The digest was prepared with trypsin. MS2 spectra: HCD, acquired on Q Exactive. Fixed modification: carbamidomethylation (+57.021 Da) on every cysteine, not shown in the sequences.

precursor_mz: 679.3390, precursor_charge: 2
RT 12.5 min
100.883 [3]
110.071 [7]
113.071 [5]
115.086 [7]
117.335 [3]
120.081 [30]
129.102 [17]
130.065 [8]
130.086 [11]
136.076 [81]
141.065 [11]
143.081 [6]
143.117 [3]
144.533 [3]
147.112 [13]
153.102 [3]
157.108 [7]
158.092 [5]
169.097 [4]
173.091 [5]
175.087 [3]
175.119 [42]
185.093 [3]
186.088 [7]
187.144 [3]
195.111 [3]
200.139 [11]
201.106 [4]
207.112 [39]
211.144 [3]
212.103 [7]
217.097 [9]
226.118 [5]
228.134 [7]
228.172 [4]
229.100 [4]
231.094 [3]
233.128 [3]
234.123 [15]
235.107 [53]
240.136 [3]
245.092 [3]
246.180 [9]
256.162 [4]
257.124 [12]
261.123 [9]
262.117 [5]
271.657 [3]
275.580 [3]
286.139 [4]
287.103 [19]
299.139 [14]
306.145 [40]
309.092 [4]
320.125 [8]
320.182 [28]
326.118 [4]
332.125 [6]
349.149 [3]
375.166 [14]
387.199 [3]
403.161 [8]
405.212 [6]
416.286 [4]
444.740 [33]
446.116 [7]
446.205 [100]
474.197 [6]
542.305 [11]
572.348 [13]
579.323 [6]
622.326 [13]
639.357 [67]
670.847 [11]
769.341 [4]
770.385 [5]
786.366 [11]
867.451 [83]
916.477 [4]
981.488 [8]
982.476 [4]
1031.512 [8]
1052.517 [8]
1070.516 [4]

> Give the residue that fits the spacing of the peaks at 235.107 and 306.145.
Measured gap 71.038 versus residue mass 71.037: a match to alanine (A).

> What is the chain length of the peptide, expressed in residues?
13 residues.

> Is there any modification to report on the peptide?
The answer is no.

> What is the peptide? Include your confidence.
1. AYAANPMPPAAQR 0.99

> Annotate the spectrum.
115.086 int(AA-28), 136.076 imm(Y), 143.081 int(AA), 157.108 y1-18, 158.092 y1-17, 169.097 int(PA), 175.119 y1, 186.088 int(AN), 195.111 int(PP), 201.106 int(PM-28), 207.112 a2, 212.103 int(NP), 217.097 b2-18, 229.100 int(PM), 235.107 b2, 240.136 int(PAA), 257.124 int(AAN), 306.145 b3, 320.182 y6^2, 474.197 b5-17, 542.305 y5, 622.326 y6-17, 639.357 y6, 867.451 y8, 981.488 y9, 1052.517 y10

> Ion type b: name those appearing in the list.
b2 and b3.

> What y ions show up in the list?
y1, y5, y6, y8, y9 and y10.

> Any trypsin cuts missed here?
Missed cleavages: none.

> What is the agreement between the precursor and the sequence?
The error is +1.9 ppm relative to the theoretical m/z of 679.3377.